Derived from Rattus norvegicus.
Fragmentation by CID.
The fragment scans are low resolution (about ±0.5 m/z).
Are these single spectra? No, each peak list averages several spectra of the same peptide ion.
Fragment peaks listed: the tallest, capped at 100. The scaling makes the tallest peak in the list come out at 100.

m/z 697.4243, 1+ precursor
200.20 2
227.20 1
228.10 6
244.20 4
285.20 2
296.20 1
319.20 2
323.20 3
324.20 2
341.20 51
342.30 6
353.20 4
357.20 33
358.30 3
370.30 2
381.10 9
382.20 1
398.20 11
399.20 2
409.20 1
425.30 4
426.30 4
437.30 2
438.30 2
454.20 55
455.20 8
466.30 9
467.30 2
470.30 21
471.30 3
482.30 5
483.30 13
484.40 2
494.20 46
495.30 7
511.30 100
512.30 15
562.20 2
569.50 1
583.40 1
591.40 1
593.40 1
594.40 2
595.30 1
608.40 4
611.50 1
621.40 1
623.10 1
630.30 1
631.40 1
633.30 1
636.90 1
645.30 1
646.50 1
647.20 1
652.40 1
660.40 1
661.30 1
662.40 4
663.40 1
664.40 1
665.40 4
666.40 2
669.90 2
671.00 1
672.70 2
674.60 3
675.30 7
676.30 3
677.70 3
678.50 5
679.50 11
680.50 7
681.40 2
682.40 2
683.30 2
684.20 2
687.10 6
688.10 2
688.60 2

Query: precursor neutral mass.
In daltons, 696.417, from (m/z − 1.00728) × 1.

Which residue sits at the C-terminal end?
Alanine (A)

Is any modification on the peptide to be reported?
No, nothing to report.

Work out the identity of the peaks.
y4 357.20
y5 470.30
b3 341.20
b4 454.20
b5 511.30
a5 483.30
prec-H2O 679.50
y4 13C 358.30
b4 13C 455.20
y5 13C 471.30
b5 13C 512.30

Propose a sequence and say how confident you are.
1. NIIIGPA 99%